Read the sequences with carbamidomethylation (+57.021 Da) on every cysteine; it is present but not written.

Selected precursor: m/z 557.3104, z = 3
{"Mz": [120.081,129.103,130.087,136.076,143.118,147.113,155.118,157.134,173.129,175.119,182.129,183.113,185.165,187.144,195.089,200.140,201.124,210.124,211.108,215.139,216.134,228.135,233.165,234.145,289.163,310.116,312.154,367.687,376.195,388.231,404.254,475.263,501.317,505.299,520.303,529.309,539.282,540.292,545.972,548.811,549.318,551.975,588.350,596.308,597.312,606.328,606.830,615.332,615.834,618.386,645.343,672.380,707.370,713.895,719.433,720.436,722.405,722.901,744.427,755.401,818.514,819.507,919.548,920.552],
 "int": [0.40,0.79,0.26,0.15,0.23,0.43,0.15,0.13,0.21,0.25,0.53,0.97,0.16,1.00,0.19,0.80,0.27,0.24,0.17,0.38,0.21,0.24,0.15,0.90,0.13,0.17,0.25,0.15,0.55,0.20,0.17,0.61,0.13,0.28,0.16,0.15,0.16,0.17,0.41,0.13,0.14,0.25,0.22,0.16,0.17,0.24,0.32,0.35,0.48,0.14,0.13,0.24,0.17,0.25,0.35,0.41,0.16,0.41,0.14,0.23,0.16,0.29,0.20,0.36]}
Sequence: QVTIDGHTVTLTGISK [secure, 99%]
Monoisotopic mass: 1668.9046 Da | Intensity explained: 35% | Source protein: Arginine biosynthesis bifunctional protein ArgJ (argJ, A0A8I1AMP2) | Residues: 171-186 | Precursor neutral mass: 1668.909 Da | Order taken from the database: Q1-V2, T3-H7, T8-V9, G13-I14
Assigned peaks: 147.113 y_1 | 234.145 y_2 | 404.254 y_4 | 505.299 y_5 | 618.386 y_6 | 719.433 y_7 | 919.548 y_9 | 228.135 b_2 | 376.195 b_7 2+ | 129.103 y_1-H2O | 130.087 y_1-NH3 | 216.134 y_2-H2O | 548.811 y_11-NH3 2+ | 210.124 b_2-H2O | 211.108 b_2-NH3 | 312.154 b_3-NH3 | 539.282 b_5-H2O | 596.308 b_6-H2O | 200.140 a_2 | 310.116 internal DGH | 549.318 y_11-NH3 2+ M+1

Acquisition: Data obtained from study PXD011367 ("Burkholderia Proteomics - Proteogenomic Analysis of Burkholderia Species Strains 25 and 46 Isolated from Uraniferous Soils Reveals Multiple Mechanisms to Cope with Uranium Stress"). The sample was prepared from Burkholderia sp. H5.7(2011). The proteins were cleaved with trypsin. The instrument was Q Exactive.